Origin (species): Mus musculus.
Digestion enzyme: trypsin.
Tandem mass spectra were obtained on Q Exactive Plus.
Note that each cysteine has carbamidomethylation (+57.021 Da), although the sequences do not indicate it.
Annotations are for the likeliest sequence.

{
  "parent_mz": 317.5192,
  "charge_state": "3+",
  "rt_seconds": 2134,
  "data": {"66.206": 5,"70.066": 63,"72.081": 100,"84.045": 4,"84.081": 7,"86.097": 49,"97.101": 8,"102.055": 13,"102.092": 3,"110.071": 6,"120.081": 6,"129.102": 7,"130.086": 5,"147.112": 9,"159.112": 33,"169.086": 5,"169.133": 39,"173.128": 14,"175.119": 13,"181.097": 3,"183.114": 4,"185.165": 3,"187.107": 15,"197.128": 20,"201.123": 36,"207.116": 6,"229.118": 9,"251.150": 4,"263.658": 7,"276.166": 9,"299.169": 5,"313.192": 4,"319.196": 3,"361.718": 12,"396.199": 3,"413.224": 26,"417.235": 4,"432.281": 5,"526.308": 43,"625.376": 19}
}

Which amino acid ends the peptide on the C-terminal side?
Arginine, symbol R.

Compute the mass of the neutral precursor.
Subtract 1.00728 from the m/z and multiply the result by 3: 949.536 Da.

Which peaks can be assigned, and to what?
y1 +R 175.119; y2 +T 276.166; y3 +H 413.224; y3(2+) 207.116; y4 +I 526.308; y4(2+) 263.658; y5 +V 625.376; y5(2+) 313.192; y6(2+) +P 361.718; b2 +VE 229.118; y3-NH3 396.199; y7-H2O(2+) 417.235; a2 201.123; int PV-CO 169.133; int PV 197.128; int IH 251.150; immonium P 70.066; immonium V 72.081; immonium E-H2O 84.045; immonium L/I 86.097; immonium E 102.055; immonium H 110.071

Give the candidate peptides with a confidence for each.
VEPVIHTR
Match probability: 99%

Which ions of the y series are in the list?
y1, y2, y3, y4, y5 and y6.